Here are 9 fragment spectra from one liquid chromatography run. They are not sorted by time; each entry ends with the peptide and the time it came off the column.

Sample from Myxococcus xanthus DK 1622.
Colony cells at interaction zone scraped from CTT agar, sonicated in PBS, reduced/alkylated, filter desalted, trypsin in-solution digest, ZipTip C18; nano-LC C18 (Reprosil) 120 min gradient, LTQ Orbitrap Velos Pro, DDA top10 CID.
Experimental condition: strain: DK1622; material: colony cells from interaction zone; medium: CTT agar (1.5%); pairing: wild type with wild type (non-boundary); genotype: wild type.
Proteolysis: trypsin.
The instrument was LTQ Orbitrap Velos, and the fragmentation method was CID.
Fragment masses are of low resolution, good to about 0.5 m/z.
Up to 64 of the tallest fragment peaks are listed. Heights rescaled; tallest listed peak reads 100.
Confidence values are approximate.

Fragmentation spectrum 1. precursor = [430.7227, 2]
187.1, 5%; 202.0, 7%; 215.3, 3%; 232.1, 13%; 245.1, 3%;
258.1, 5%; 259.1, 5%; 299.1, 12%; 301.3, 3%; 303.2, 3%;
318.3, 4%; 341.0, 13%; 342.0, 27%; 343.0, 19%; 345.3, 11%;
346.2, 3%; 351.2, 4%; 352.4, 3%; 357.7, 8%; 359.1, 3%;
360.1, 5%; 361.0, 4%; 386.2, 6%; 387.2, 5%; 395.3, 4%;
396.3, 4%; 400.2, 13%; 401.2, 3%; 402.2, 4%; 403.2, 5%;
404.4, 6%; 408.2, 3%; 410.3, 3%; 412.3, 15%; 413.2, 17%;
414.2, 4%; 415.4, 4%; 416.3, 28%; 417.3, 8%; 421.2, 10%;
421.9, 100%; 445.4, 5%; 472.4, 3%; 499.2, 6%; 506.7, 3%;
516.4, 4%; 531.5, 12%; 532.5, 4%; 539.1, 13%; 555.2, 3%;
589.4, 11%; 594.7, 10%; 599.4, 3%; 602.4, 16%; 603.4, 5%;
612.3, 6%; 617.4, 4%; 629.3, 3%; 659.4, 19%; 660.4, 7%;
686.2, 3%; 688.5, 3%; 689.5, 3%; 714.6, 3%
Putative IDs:
#1 SNGWAIGR | 99%
Peak assignments: 202.0 b(2), 232.1 y(2), 259.1 b(3), 345.3 y(3), 416.3 y(4), 417.3 y(4) isotope, 421.9 p-H2O 2+, 499.2 b(5)-NH3, 602.4 y(5), 603.4 y(5) isotope, 612.3 b(6)-NH3, 629.3 b(6), 659.4 y(6), 660.4 y(6) isotope
Elution time: 53.7 minutes

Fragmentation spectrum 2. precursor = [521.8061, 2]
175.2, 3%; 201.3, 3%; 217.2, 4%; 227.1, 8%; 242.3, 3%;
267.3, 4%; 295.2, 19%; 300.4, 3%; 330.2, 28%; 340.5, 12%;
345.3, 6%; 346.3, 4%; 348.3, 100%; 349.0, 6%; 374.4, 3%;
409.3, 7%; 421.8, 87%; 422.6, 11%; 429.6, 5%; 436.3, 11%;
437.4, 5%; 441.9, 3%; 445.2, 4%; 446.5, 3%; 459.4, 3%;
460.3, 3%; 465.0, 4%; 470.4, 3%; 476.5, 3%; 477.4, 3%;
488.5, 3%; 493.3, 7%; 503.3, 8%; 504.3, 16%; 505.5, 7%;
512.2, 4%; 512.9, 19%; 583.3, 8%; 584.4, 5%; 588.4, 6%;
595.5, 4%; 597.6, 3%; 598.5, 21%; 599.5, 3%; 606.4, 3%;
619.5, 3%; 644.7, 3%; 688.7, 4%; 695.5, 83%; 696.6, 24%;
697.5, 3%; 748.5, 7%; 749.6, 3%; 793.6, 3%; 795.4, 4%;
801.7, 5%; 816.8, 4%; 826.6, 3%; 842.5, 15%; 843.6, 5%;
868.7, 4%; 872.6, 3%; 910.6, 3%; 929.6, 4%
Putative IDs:
#1 LSFPPGVGIR | 99%
Peak assignments: 175.2 y(1), 201.3 b(2), 330.2 b(3)-H2O, 345.3 y(3), 348.3 b(3) or y(7) 2+, 421.8 y(8) 2+, 445.2 b(4), 512.9 p-H2O 2+, 598.5 y(6), 599.5 y(6) isotope, 695.5 y(7), 696.6 y(7) isotope, 842.5 y(8), 843.6 y(8) isotope, 929.6 y(9)
Elution time: 71.9 minutes

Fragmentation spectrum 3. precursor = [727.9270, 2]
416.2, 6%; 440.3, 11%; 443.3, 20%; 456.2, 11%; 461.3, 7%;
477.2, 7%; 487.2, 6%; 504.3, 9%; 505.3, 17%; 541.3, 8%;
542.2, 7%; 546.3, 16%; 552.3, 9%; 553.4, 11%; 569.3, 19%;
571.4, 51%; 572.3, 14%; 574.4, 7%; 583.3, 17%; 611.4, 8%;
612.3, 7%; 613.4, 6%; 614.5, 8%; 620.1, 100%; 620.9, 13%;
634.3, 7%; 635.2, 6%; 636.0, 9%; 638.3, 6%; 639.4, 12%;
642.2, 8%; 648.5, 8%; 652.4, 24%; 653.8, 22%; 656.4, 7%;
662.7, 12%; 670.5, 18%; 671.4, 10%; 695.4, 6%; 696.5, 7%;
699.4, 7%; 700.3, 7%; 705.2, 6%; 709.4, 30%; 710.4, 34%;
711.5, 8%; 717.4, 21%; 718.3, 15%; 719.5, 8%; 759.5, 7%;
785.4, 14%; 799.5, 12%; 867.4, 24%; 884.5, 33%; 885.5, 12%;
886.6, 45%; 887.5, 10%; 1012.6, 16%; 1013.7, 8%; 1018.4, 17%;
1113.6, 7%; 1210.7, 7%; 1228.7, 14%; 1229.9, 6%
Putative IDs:
#1 IIDNLSEVKPTLL | 99%
Peak assignments: 443.3 y(4), 456.2 b(4), 541.3 a(5), 552.3 b(5)-NH3, 553.4 y(5)-H2O, 569.3 b(5), 571.4 y(5), 572.3 y(5) isotope, 638.3 b(6)-H2O, 639.4 b(6)-NH3, 656.4 b(6), 670.5 y(6), 671.4 y(6) isotope, 785.4 b(7), 799.5 y(7), 867.4 b(8)-NH3, 884.5 b(8), 885.5 b(8) isotope, 886.6 y(8), 887.5 y(8) isotope, 1012.6 b(9), 1013.7 b(9) isotope, 1113.6 y(10), 1228.7 y(11)
Elution time: 82.9 minutes

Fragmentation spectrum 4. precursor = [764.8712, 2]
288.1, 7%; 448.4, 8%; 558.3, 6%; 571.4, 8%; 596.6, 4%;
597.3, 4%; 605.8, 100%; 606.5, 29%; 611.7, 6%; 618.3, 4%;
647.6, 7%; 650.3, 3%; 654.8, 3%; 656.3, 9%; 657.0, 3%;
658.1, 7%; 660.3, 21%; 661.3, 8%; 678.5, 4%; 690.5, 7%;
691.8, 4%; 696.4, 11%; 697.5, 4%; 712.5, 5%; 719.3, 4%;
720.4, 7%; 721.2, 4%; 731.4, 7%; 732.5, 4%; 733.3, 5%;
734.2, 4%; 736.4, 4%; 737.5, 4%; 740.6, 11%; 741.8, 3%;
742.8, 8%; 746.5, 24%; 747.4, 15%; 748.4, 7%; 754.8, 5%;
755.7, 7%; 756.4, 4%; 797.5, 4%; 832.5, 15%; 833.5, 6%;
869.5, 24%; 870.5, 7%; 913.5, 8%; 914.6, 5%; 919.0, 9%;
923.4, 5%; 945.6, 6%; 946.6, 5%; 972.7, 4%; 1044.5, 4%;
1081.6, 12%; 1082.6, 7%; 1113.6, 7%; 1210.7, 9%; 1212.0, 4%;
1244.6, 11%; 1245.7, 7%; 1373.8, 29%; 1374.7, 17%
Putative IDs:
#1 VRLELEEPDYEH | 98%
Peak assignments: 660.3 y(5), 661.3 y(5) isotope, 712.5 a(6), 740.6 b(6), 741.8 b(6) isotope, 869.5 b(7), 870.5 b(7) isotope, 1081.6 b(9), 1082.6 b(9) isotope, 1244.6 b(10), 1245.7 b(10) isotope, 1373.8 b(11), 1374.7 b(11) isotope
Elution time: 61.7 minutes

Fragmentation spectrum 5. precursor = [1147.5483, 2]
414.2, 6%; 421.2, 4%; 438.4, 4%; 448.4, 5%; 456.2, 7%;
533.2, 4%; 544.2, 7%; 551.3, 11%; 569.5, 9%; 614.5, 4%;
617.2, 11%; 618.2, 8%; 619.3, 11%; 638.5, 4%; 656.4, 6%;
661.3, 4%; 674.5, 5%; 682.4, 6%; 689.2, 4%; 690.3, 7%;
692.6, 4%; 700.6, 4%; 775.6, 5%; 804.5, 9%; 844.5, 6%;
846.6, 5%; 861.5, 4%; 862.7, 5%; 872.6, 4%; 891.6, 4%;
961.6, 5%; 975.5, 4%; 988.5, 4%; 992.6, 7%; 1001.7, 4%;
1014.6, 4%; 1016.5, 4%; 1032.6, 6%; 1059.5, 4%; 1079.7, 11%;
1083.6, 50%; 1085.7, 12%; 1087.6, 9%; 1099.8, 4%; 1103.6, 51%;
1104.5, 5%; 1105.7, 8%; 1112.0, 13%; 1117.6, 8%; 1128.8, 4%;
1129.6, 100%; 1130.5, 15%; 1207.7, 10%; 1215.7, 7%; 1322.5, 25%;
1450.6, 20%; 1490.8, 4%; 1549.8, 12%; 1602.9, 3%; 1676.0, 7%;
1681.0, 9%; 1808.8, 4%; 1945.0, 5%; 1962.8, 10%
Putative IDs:
#1 LLAGMQMVQDQSTSNASSIGQK | 90%
Peak assignments: 614.5 b(6), 619.3 y(6), 690.3 y(7), 775.6 y(15) 2+, 804.5 y(8), 844.5 b(8), 891.6 y(9), 975.5 y(10)-NH3, 992.6 y(10), 1059.5 a(10), 1079.7 y(11), 1087.6 b(10), 1207.7 y(12), 1215.7 b(11), 1322.5 y(13), 1450.6 y(14), 1490.8 b(14), 1549.8 y(15), 1676.0 b(16), 1681.0 y(16), 1808.8 y(17), 1945.0 b(19)-H2O, 1962.8 b(19)
Elution time: 68.5 minutes

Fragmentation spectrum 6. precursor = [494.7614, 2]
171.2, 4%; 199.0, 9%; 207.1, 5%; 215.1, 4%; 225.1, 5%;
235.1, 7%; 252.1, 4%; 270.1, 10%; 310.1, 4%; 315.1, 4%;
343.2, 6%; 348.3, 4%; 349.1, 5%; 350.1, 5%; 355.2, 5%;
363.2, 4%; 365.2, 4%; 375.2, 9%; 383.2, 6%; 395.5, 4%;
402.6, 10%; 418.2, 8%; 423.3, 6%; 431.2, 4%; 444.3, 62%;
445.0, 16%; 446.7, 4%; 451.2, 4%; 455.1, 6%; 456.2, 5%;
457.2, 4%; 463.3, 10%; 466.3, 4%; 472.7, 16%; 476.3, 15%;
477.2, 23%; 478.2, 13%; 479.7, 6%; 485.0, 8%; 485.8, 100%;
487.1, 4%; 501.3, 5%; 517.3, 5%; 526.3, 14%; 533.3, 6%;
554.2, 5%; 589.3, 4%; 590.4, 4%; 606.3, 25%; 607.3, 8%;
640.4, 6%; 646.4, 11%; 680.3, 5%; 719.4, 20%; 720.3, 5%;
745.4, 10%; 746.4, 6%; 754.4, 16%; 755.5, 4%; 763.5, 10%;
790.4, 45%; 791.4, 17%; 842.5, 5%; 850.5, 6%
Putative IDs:
#1 TPALQEMAK | 99%
Peak assignments: 171.2 a(2), 199.0 b(2), 252.1 b(3)-H2O, 270.1 b(3), 349.1 y(3), 355.2 a(4), 365.2 b(4)-H2O, 383.2 b(4), 444.3 y(8) 2+, 478.2 y(4), 485.8 p-H2O 2+, 589.3 y(5)-NH3, 606.3 y(5), 607.3 y(5) isotope, 640.4 b(6), 719.4 y(6), 720.3 y(6) isotope, 754.4 b(7)-NH3, 755.5 b(7)-NH3 isotope, 790.4 y(7), 791.4 y(7) isotope
Elution time: 47.4 minutes

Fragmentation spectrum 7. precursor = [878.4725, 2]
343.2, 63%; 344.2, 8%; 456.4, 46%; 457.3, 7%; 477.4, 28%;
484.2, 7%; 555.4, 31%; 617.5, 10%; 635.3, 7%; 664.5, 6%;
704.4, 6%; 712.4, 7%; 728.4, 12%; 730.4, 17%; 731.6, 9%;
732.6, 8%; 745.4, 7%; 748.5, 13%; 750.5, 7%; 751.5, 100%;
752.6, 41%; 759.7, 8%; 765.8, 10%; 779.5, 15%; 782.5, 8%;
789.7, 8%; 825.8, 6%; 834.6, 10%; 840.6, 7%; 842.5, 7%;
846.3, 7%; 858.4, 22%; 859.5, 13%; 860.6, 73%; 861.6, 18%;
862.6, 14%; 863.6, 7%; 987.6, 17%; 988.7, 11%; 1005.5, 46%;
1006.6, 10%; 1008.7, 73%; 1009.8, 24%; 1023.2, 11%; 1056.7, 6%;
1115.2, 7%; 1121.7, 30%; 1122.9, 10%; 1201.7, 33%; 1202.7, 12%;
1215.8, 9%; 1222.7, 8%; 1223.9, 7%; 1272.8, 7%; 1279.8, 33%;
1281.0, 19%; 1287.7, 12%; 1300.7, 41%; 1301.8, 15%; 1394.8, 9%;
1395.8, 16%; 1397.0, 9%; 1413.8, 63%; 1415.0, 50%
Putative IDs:
#1 PTYDGTLQEPVVIPAR | 99%
Peak assignments: 343.2 y(3), 456.4 y(4), 457.3 y(4) isotope, 477.4 b(4), 555.4 y(5), 635.3 b(6), 730.4 b(7)-H2O, 731.6 b(7)-H2O isotope, 748.5 b(7), 751.5 y(7), 752.6 y(7) isotope, 779.5 y(14) 2+, 858.4 b(8)-H2O, 987.6 b(9)-H2O, 988.7 b(9)-H2O isotope, 1005.5 b(9), 1006.6 b(9) isotope, 1008.7 y(9), 1009.8 y(9) isotope, 1121.7 y(10), 1201.7 b(11), 1202.7 b(11) isotope, 1222.7 y(11), 1279.8 y(12), 1300.7 b(12), 1301.8 b(12) isotope, 1394.8 y(13), 1395.8 b(13)-H2O, 1397.0 b(13)-H2O isotope, 1413.8 b(13)
Elution time: 69.0 minutes

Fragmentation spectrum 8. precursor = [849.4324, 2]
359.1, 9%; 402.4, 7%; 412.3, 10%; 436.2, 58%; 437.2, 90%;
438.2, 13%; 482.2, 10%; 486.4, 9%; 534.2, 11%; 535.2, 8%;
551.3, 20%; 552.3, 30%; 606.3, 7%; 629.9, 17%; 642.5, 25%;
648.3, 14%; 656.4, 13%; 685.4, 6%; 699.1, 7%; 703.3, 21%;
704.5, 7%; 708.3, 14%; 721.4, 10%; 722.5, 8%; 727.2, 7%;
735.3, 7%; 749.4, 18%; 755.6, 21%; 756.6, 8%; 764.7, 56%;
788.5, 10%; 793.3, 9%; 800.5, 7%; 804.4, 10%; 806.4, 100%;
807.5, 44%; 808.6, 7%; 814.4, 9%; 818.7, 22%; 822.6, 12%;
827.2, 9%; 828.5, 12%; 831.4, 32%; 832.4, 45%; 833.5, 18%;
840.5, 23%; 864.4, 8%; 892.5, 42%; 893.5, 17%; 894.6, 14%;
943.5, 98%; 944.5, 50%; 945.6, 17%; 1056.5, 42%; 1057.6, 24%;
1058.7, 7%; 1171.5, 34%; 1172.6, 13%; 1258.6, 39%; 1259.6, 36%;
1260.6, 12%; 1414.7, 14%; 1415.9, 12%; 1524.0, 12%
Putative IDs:
#1 VALGVSDIHGTC[Carbamidomethyl]EAIR | 99%
Peak assignments: 359.1 y(3), 412.3 a(5), 629.9 y(11) 2+, 642.5 b(7), 648.3 y(5), 699.1 y(13)-H2O 2+, 749.4 y(6), 755.6 b(8), 756.6 b(8) isotope, 764.7 y(14) 2+, 788.5 y(7)-H2O, 806.4 y(7), 807.5 y(7) isotope, 840.5 p-H2O 2+, 892.5 b(9), 893.5 b(9) isotope, 943.5 y(8), 944.5 y(8) isotope, 1056.5 y(9), 1057.6 y(9) isotope, 1171.5 y(10), 1172.6 y(10) isotope, 1258.6 y(11), 1259.6 y(11) isotope, 1414.7 y(13), 1415.9 y(13) isotope
Elution time: 59.3 minutes

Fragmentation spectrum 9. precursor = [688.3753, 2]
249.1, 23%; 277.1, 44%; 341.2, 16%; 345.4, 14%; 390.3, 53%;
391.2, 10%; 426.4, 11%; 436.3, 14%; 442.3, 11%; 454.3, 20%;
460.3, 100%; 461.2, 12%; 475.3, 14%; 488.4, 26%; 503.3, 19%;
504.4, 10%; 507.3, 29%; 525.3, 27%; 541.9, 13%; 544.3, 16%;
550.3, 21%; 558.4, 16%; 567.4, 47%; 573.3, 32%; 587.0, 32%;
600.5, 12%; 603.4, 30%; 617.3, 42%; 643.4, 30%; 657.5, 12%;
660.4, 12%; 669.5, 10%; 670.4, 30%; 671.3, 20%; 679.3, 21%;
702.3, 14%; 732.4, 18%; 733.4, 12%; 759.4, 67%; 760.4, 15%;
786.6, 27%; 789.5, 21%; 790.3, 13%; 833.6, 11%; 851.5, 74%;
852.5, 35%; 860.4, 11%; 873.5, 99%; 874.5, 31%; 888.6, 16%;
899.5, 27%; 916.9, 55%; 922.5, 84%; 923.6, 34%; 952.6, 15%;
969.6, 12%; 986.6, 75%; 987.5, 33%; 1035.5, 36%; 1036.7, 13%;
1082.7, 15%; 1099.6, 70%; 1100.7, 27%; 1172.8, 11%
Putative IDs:
#1 YLLLNGELPSEK | 99%
Peak assignments: 249.1 a(2), 277.1 b(2), 390.3 b(3), 391.2 b(3) isotope, 460.3 y(4), 461.2 y(4) isotope, 475.3 a(4), 503.3 b(4), 550.3 y(10) 2+, 573.3 y(5), 600.5 b(5)-NH3, 617.3 b(5), 657.5 b(6)-NH3, 679.3 p-H2O 2+, 702.3 y(6), 759.4 y(7), 760.4 y(7) isotope, 873.5 y(8), 874.5 y(8) isotope, 888.6 a(8), 899.5 b(8)-NH3, 969.6 y(9)-NH3, 986.6 y(9), 987.5 y(9) isotope, 1099.6 y(10)
Elution time: 75.4 minutes